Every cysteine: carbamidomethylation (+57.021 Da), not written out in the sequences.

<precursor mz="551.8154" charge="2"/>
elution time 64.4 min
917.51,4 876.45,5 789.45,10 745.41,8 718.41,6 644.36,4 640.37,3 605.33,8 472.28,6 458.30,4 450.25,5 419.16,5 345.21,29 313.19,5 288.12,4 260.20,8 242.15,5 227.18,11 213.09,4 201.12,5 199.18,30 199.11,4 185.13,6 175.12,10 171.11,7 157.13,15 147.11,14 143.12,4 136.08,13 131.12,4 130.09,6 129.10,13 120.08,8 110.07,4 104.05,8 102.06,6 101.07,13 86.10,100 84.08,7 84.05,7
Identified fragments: 84.05 Imm-E-H2O | 84.08 Imm-K-NH3 | 86.10 Imm-L/I | 102.06 Imm-E | 104.05 Imm-M | 129.10 y1-H2O | 130.09 y1-NH3 | 147.11 y1 | 171.11 int PT-CO | 199.11 int PT | 199.18 a2 | 227.18 b2 | 288.12 int TGE | 345.21 y3 | 419.16 int MTGE | 458.30 y4 | 644.36 y6 | 745.41 y7 | 876.45 y8
Shortlist:
#1 LLMTGEIPTK	firm, 99%
Formula: C49H87N11O15S | Monoisotopic mass: 1101.6104 Da | Precursor mass error: +5.3 ppm | Intensity explained: 65% | Bonds covered: 6 of 9

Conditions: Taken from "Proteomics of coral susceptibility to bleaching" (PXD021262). Sample conditions: organism: Montipora capitata; material: coral tissue and skeletal matrix. Protease: trypsin. MS/MS on Q Exactive, fragmentation by HCD.